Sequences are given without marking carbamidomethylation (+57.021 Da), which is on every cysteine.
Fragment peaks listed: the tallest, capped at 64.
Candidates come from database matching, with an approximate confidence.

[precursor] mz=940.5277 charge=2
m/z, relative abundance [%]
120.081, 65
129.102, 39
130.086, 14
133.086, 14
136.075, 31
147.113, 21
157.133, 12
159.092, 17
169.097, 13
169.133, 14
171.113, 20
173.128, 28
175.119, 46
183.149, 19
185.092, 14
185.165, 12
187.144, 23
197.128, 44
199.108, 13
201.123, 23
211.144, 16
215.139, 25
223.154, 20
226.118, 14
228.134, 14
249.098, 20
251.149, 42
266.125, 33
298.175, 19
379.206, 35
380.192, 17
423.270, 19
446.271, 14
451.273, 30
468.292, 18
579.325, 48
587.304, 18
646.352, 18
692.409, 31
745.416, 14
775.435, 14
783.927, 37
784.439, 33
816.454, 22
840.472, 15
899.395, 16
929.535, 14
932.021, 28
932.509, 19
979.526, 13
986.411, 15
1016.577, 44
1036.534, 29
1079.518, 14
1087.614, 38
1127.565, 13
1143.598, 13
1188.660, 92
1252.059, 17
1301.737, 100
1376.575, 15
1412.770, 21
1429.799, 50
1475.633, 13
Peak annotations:
175.119 → y1
446.271 → y4
646.352 → y6
745.416 → y7
816.454 → y8
929.535 → y9
1016.577 → y10
1087.614 → y11
1188.660 → y12
1301.737 → y13
1429.799 → y14
783.927 → y15 2+
840.472 → y16 2+
201.123 → b2
451.273 → b4
579.325 → b5
692.409 → b6
1412.770 → y14-NH3
775.435 → b7-H2O
173.128 → a2
423.270 → a4
932.021 → prec-NH3 2+
171.113 → internal AV
187.144 → internal LT-CO
197.128 → internal LT-H2O
215.139 → internal LT
223.154 → internal LH-CO
251.149 → internal LH
266.125 → internal HQ
379.206 → internal LHQ
Putative peptide: SILHQLTASLAVAEASLR
Conf.: 0.99
Elemental formula: C82H142N24O26 | Mass error: -6.3 ppm | Matched intensity: 61% | Bond coverage: 13 of 17 | Neutral mass: 1879.041 Da | Stretches of unproven order: S1-I2, A13-E14, A15-L17

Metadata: Sample source (organism): Homo sapiens. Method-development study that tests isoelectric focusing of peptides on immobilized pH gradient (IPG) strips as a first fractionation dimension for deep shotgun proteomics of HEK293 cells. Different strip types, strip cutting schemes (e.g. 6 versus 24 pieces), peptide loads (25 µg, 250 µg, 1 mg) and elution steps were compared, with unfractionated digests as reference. Experimental condition: run type: fraction series; strain: HEK293; material: cells; dose: 250 µg peptide; fraction: 06. The enzyme used for digestion was trypsin. The peptide ions were fragmented by HCD.